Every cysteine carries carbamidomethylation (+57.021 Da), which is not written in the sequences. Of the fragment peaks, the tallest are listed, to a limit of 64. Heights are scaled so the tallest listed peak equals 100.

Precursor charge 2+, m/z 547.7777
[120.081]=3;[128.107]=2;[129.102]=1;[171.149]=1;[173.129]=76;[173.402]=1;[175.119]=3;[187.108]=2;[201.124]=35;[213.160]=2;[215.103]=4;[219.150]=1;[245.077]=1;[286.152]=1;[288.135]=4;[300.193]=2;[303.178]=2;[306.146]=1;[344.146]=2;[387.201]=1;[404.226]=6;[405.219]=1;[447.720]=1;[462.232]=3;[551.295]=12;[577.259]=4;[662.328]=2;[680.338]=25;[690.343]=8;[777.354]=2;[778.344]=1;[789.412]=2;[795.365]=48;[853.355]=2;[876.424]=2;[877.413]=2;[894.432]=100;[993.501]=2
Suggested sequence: TVVDEFTQR, 0.99
Elemental formula: C47H75N13O17; Share of listed intensity explained: 91%; Protein's organism: Ferrimicrobium acidiphilum; Neutral mass: 1093.541 Da; Residues the ladder does not order: none
Ion assignments:
894.432 y7
173.129 a2
795.365 y6
201.124 b2
680.338 y5
551.295 y4
404.226 y3
215.103 internal VD
175.119 y1
120.081 F immonium
300.193 b3
877.413 y7-NH3
662.328 y5-H2O
303.178 y2
344.146 internal VDE
876.424 y7-H2O
777.354 y6-H2O
993.501 y8
187.108 internal VD-CO
778.344 y6-NH3
387.201 y3-NH3
447.720 y7++
286.152 y2-NH3
245.077 internal DE

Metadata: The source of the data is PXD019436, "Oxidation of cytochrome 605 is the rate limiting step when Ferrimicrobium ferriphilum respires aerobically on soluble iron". Sample origin: Ferrimicrobium acidiphilum DSM 19497. Sample conditions: run type: fraction series; strain: DSM 19497; material: cells; fraction: basic reverse phase fraction 05. enzyme=trypsin. The measurements used Orbitrap Fusion as the mass spectrometer and HCD for fragmentation.